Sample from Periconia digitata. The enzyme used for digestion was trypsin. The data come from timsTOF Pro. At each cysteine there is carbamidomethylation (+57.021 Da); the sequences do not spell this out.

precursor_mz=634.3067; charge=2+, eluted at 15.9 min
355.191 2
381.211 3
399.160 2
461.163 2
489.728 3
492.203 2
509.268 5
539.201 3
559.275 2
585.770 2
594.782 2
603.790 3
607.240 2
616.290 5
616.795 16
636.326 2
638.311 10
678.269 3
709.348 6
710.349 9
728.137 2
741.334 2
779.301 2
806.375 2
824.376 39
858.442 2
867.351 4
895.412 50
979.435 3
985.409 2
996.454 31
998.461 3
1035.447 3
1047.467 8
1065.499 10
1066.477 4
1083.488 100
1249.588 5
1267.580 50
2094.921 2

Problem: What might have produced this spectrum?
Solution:
1. AISTADAEQYAK, probability 99%

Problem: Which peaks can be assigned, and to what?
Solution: {"y3": 381.211, "y4": 509.268, "y5": 638.311, "y6": 709.348, "y7": 824.376, "y8": 895.412, "y9": 996.454, "y10": 1083.488, "b6": 559.275, "y9-NH3": 979.435, "y9-H2O++": 489.728, "b8-H2O": 741.334, "int(AEQY)": 492.203}

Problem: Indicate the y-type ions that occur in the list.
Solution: y3, y4, y5, y6, y7, y8, y9 and y10.

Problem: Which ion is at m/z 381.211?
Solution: The peak at m/z 381.211 is the ion y3, which here means the last 3 residues (YAK), charge 1+.

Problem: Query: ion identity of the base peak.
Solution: m/z 1083.488: y10, the last 10 residues (STADAEQYAK), charge 1+.

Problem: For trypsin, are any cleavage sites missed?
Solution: It has none.